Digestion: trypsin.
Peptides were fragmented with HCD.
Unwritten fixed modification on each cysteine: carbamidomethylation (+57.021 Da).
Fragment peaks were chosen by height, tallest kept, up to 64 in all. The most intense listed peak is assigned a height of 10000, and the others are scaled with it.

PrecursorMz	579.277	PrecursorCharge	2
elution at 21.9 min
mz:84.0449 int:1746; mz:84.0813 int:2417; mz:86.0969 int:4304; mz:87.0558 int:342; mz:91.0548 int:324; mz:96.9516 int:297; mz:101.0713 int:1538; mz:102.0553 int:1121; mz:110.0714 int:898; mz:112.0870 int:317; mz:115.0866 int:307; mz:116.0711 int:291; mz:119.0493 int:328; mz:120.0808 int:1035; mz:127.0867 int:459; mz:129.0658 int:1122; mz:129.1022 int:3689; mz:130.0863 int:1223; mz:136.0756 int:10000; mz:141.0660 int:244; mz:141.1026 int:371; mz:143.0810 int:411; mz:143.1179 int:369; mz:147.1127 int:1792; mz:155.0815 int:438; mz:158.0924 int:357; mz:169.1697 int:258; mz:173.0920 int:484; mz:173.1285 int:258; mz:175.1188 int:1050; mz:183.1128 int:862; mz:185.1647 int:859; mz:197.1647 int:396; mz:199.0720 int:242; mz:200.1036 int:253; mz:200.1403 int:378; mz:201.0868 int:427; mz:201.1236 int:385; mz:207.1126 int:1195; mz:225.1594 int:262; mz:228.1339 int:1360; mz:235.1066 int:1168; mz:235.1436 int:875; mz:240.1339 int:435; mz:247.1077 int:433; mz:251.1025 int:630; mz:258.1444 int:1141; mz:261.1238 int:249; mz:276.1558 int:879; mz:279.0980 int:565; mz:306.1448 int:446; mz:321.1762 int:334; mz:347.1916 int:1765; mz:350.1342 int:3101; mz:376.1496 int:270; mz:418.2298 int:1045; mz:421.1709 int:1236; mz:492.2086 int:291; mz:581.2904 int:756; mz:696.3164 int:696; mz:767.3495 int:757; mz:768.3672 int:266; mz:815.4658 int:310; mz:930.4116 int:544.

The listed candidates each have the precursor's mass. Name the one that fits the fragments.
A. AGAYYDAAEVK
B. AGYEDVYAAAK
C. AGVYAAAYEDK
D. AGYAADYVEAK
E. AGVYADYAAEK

The answer is E.

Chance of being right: 0.99
Explained peaks:
- imm(E-H2O), 84.0449
- imm(K-NH3), 84.0813
- a2, 101.0713
- imm(E), 102.0553
- b2, 129.0658
- y1-H2O, 129.1022
- y1-NH3, 130.0863
- imm(Y), 136.0756
- y1, 147.1127
- a3, 200.1403
- b3, 228.1339
- y2-H2O, 258.1444
- y2, 276.1558
- int. YAA, 306.1448
- y3, 347.1916
- int. YAD, 350.1342
- y4, 418.2298
- int. ADYA, 421.1709
- y5, 581.2904
- y6, 696.3164
- y7, 767.3495
- y8, 930.4116